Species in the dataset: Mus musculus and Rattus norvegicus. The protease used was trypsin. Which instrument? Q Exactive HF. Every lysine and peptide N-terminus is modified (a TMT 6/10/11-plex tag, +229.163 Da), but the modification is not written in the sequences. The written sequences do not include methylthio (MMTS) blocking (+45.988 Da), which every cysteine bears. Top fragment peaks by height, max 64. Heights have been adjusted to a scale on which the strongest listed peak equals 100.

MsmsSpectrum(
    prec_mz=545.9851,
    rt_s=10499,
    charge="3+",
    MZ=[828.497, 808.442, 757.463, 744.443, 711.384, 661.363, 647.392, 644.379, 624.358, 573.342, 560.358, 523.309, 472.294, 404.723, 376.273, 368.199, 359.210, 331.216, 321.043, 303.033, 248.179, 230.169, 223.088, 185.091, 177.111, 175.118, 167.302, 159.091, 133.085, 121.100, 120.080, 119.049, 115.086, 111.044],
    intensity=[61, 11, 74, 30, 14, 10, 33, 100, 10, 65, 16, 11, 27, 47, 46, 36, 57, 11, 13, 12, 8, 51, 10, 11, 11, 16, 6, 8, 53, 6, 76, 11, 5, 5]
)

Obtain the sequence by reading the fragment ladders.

The precursor at m/z 545.9851, charge 3+, has a neutral mass of 1634.933 Da.

y ions read from the C-terminal end; the starting point is water plus a proton (19.018):
y1 376.273: +357.255 = K(+229.16)
y2 523.309: +147.036 = M(+15.99)
y3 624.358: +101.049 = T
y4 711.384: +87.026 = S
y5 808.442: +97.058 = P
Remainder from the last y ion to MH+: 827.50 = a stretch that the mass alone does not identify

b series (read from the N-terminus; start 1.007, a proton):
b1 359.210: +358.203 = E with the terminal +229.16
b2 472.294: +113.084 = L/I
b3 573.342: +101.048 = T
b4 644.379: +71.037 = A
b5 757.463: +113.084 = L/I
b6 828.497: +71.034 = A

The matching peptide is EITALAPSTM(+15.99)K; 1634.932 Da is its calculated mass. Caveat: nothing in these steps tells L from I.

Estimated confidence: 0.90
What each peak is: 185.091 = internal PS; 230.169 = tag ion; 331.216 = a1; 359.210 = b1; 376.273 = y1; 404.723 = y5++; 472.294 = b2; 523.309 = y2; 560.358 = y3-CH4SO; 573.342 = b3; 624.358 = y3; 644.379 = b4; 647.392 = y4-CH4SO; 711.384 = y4; 744.443 = y5-CH4SO; 757.463 = b5; 808.442 = y5; 828.497 = b6